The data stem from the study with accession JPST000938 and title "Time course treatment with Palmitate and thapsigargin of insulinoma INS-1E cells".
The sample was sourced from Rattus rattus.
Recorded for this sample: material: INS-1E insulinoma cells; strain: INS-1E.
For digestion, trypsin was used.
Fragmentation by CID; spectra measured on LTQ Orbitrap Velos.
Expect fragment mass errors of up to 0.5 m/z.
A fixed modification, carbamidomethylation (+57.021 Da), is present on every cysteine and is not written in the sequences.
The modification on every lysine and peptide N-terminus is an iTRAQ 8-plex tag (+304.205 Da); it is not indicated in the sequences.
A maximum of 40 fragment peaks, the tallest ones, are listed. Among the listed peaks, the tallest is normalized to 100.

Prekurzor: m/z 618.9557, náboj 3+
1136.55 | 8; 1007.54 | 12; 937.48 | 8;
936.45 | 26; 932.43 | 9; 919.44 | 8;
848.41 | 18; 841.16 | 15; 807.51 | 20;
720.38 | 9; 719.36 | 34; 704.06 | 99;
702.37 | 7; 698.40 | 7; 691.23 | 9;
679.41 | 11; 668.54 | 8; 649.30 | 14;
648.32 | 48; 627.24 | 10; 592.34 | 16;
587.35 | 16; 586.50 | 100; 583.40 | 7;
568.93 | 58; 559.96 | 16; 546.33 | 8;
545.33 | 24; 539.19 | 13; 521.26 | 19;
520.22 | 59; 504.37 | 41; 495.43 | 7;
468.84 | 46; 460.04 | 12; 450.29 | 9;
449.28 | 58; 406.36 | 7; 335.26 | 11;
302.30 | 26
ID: TDASQEAEAQANCR [almost certain, 99%]
PTMs: only the fixed ones
Molecular formula: C65[13C]7H119N24[15N]O30S
Theoretical neutral mass: 1853.8481 Da
Bonds covered: 12 of 13
Precursor neutral mass: 1853.845 Da
Ions assigned:
- 335.26: y2
- 406.36: b1
- 449.28: y3
- 450.29: y3 iso1
- 468.84: b6++
- 495.43: b7-H2O++
- 504.37: b7++
- 520.22: y4
- 559.96: b8-H2O++
- 568.93: b8++
- 592.34: b3
- 648.32: y5
- 649.30: y5 iso1
- 668.54: b10++
- 679.41: b4
- 702.37: y6-NH3
- 704.06: b11++
- 719.36: y6
- 720.38: y6 iso1
- 807.51: b5
- 841.16: b13++
- 848.41: y7
- 936.45: b6
- 937.48: b6 iso1
- 1007.54: b7
- 1136.55: b8